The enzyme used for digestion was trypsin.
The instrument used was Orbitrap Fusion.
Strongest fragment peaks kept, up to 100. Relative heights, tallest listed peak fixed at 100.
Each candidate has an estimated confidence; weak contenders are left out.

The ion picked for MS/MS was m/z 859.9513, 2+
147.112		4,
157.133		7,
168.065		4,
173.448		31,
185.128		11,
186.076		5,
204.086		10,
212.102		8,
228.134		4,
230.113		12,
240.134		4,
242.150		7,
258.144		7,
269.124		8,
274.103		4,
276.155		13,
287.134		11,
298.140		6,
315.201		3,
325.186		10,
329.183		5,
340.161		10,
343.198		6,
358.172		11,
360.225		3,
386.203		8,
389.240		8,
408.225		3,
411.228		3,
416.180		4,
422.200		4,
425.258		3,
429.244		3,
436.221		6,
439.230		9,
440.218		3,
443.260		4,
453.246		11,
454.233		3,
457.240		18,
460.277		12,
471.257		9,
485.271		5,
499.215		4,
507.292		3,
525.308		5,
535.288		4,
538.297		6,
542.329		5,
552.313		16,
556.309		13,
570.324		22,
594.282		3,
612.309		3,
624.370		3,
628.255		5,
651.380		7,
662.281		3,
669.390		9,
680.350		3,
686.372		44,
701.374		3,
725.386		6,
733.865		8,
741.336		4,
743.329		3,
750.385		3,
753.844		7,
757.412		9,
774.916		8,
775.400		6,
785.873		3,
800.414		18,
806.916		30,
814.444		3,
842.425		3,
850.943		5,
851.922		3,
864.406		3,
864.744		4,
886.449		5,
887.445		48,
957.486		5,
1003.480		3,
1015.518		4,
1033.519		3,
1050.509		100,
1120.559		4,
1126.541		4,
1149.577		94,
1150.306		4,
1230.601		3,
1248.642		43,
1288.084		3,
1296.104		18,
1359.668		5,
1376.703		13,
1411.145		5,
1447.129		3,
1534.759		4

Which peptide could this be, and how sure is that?
IAGTQVVYSNPEAIEK
Estimated probability: 0.99

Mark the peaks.
147.112  y1
276.155  y2
389.240  y3
460.277  y4
686.372  y6
800.414  y7
887.445  y8
1050.509  y9
1149.577  y10
1248.642  y11
1376.703  y12
1534.759  y14
185.128  b2
242.150  b3
343.198  b4
471.257  b5
570.324  b6
669.390  b7
258.144  y2-H2O
1359.668  y12-NH3
325.186  b4-H2O
453.246  b5-H2O
454.233  b5-NH3
552.313  b6-H2O
651.380  b7-H2O
814.444  b8-H2O
1015.518  b10-H2O
157.133  a2
315.201  a4
443.260  a5
542.329  a6
850.943  precursor-H2O^2
212.102  int. NP
228.134  int. QV
230.113  int. TQ
269.124  int. GTQ-H2O
287.134  int. GTQ
298.140  int. PEA
329.183  int. TQV
358.172  int. AGTQ
386.203  int. GTQV